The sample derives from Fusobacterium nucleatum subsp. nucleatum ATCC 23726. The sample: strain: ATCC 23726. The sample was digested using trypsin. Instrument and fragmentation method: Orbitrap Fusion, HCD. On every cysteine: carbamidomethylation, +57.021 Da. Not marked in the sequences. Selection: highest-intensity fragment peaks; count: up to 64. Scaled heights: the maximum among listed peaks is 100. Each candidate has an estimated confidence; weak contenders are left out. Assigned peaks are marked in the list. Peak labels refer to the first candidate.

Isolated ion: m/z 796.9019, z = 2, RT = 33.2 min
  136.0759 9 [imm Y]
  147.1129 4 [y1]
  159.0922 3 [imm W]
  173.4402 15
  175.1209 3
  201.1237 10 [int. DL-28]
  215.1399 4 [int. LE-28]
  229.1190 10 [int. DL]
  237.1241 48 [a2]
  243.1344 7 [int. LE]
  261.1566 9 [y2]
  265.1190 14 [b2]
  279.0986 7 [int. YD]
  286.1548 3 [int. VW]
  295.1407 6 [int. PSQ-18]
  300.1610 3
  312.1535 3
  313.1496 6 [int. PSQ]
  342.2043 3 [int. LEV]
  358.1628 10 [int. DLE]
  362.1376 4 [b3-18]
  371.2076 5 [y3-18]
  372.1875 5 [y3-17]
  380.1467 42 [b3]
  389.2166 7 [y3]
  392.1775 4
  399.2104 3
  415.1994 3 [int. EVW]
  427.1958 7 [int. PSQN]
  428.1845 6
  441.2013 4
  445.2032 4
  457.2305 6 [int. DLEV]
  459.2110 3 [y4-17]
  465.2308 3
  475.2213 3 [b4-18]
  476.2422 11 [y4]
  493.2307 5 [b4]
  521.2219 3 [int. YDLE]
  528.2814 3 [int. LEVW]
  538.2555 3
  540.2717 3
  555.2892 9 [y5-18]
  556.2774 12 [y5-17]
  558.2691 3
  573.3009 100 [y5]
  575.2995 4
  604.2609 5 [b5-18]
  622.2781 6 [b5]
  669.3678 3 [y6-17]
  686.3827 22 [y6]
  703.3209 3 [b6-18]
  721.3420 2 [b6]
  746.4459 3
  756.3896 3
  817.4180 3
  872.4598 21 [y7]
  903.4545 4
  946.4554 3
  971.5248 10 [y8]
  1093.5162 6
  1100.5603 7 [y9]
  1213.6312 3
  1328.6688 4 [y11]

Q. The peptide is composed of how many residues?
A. The peptide has 13 residues.

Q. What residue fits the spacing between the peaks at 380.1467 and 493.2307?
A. Observed 113.0840, residue mass 113.0841, matched to leucine or isoleucine (L/I).

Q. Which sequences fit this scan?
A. TYDLEVWLPSQNK
Conf.: near certain, 99%

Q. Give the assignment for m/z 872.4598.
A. m/z 872.4598 is assigned as y7, that is, the last 7 residues (WLPSQNK), charge 1+.

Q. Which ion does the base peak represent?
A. m/z: 573.3009 | Ion: y5 | Description: the last 5 residues (PSQNK), charge 1+

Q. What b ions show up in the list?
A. b2, b3, b4, b5 and b6.

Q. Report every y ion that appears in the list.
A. y1, y2, y3, y4, y5, y6, y7, y8, y9 and y11.